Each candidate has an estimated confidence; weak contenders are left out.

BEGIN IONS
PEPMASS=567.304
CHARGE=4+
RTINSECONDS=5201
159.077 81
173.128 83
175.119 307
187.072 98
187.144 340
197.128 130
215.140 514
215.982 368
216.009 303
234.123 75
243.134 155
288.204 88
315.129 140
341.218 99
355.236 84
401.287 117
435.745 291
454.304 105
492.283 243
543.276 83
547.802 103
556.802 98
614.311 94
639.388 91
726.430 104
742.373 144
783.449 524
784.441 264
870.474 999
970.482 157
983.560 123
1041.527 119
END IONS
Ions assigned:
175.12	y_1 +R
288.20	y_2 +L
401.29	y_3 +L
639.39	y_5 +TH
726.43	y_6 +S
783.45	y_7 +G
870.47	y_8 +S
435.75	y_8^2
983.56	y_9 +L
492.28	y_9^2
556.80	y_10^2 +E
187.07	b_2 +AD
315.13	b_3 +Q
742.37	b_7
970.48	b_9 +ID
1041.53	b_10 +A
547.80	y_10-H2O^2
159.08	a_2
215.14	internal-LE-CO
243.13	internal-LE
Suggested sequence: ADQIKADIDALELSGSTHLLR
Confidence: high, 99%
Not ruled out: none close
Monoisotopic mass: 2265.1965 Da
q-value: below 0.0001
Protein's organism: Streptococcus mutans

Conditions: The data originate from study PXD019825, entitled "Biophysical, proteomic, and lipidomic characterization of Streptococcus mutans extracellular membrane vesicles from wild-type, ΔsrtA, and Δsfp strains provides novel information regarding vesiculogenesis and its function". Biological source: Streptococcus mutans serotype C. Sample details: material: cytoplasmic membrane; medium: Terleckyj defined medium; genotype: sfp deletion. Enzyme used for proteolysis: trypsin. Measured on Q Exactive HF.